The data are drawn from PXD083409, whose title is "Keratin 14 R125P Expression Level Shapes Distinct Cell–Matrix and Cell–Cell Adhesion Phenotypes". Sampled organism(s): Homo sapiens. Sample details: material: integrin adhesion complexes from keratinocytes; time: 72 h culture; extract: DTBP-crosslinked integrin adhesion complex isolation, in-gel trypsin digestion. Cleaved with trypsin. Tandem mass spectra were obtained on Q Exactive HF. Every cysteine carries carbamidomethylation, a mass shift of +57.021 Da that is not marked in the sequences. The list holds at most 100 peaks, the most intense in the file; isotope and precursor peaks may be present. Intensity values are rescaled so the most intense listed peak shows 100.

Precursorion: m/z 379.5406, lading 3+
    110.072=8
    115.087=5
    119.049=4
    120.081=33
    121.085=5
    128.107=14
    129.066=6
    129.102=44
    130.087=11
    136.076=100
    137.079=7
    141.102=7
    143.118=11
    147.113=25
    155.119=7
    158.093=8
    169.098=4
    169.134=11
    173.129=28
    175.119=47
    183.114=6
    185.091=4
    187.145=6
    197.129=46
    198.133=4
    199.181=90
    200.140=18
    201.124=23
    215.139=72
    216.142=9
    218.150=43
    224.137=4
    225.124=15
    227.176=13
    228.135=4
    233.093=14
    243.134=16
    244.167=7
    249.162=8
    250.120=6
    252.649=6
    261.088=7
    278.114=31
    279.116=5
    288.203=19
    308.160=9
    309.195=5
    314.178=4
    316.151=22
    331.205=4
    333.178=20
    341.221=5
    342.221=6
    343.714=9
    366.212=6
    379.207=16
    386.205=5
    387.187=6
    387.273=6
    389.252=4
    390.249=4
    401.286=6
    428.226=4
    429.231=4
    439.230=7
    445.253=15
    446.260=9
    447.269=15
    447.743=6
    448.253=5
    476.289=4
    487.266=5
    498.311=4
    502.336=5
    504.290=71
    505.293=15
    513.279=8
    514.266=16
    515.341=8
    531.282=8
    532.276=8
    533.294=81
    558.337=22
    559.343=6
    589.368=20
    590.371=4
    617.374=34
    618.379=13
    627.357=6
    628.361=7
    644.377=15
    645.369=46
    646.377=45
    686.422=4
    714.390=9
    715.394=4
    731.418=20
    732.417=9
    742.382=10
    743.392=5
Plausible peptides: {"KNYSEVQIR": "95%"}
Molecular formula: C49H81N15O16 | Mass error: +1.2 ppm | Share of listed intensity explained: 18% | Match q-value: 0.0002 | Organism: Homo sapiens | Neutral mass: 1135.600 Da
Peak labels:
imm. Y: 136.076
imm. Y isotope: 137.079
y1-17: 158.093
y1: 175.119
y2: 288.203
y5-17^2: 314.178
y6^2: 366.212
y7-17^2: 439.230
y7^2: 447.743
y4-17: 498.311
y4: 515.341
y5-17: 627.357
y5: 644.377
y6-17: 714.390
y6-17 isotope: 715.394
y6: 731.418
y6 isotope: 732.417